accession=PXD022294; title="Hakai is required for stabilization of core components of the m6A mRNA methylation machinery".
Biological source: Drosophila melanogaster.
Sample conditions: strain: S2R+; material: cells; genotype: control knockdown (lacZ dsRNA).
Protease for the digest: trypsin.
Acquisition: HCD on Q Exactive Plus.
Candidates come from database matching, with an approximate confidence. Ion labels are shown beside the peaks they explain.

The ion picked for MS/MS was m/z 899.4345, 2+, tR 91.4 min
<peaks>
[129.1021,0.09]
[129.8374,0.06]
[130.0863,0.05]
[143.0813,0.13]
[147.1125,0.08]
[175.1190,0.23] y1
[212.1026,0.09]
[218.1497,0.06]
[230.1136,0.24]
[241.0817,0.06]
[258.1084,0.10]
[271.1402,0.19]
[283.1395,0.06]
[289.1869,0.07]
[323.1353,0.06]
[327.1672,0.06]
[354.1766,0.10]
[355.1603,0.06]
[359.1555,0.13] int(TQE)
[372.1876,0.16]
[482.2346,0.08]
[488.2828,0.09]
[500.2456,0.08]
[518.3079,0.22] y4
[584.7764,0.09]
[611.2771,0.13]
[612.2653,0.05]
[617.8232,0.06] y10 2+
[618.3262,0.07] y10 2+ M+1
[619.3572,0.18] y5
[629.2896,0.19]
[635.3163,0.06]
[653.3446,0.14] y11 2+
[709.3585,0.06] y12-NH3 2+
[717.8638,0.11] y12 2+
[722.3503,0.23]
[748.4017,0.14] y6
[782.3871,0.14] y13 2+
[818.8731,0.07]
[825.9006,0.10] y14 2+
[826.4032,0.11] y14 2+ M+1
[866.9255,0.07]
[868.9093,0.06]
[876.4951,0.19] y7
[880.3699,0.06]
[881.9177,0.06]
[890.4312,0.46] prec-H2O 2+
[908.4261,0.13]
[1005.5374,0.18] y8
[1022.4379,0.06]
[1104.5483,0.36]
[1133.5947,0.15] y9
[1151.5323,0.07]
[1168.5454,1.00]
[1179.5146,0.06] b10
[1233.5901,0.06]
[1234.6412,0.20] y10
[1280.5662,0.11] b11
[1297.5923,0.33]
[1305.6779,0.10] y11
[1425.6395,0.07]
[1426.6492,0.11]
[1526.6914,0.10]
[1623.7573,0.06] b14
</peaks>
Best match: FSEEATQEKETPFVR (99%)
PTMs: none | Chemical formula: C79H120N20O28 | Calculated mass: 1796.8581 Da | Explained intensity: 38% | Backbone bonds with an ion: 12 of 14 | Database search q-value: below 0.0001 | Neutral mass: 1796.854 Da